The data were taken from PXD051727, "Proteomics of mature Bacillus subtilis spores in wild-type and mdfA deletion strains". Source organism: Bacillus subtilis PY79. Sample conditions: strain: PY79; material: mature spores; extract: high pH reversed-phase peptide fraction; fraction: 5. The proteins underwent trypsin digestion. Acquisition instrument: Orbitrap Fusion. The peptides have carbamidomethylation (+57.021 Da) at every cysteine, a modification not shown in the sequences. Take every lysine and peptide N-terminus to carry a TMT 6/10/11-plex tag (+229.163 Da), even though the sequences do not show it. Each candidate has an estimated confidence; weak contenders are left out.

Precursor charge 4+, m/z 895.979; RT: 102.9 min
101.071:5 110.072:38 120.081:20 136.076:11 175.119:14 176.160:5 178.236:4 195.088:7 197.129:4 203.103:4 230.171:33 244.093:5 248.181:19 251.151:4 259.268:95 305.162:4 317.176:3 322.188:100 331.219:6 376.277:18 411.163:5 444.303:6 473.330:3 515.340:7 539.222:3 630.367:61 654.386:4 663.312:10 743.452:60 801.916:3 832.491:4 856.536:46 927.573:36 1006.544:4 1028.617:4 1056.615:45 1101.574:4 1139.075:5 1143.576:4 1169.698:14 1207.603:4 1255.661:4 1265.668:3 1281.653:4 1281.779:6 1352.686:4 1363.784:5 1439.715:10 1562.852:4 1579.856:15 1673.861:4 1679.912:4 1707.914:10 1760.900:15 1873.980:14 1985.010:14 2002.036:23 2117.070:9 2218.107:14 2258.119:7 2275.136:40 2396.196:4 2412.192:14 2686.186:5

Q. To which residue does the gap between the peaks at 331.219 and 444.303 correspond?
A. With a residue mass of 113.084, leucine or isoleucine (L/I) matches the gap of 113.084.

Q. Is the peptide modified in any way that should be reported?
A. No, none to report.

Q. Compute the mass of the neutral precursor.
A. Multiplying (m/z − 1.00728) by 4 gives a neutral mass of 3579.887 Da.

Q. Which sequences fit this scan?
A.
1. TLADILAELHGTDQISAGQSGIEVIRPEDFR - almost certain

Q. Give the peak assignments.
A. 101.071 is imm(Q), 110.072 is imm(H), 120.081 is imm(F), 175.119 is y1, 195.088 is int. HG, 230.171 is tag ion, 244.093 is int. DQ, 251.151 is int. LH, 305.162 is y2-NH3, 322.188 is y2, 331.219 is b1, 411.163 is int. HGTD, 444.303 is b2, 515.340 is b3, 630.367 is b4, 663.312 is y5, 743.452 is b5, 801.916 is y14²⁺, 856.536 is b6, 927.573 is b7, 1028.617 is a8, 1056.615 is b8, 1143.576 is y9-NH3, 1169.698 is b9, 1363.784 is b11, 1579.856 is b13, 1673.861 is y15, 1679.912 is a14, 1707.914 is b14, 1760.900 is y16, 1873.980 is y17, 1985.010 is y18-NH3, 2002.036 is y18, 2117.070 is y19, 2218.107 is y20, 2258.119 is y21-NH3, 2275.136 is y21, 2412.192 is y22

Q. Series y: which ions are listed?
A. y1, y2, y5, y14, y15, y16, y17, y18, y19, y20, y21 and y22.

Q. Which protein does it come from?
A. Uncharacterized protein YcbJ (ycbJ, P42242), residues 130 to 160.

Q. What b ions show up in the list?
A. b1, b2, b3, b4, b5, b6, b7, b8, b9, b11, b13 and b14.

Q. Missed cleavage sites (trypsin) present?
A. Count: 0.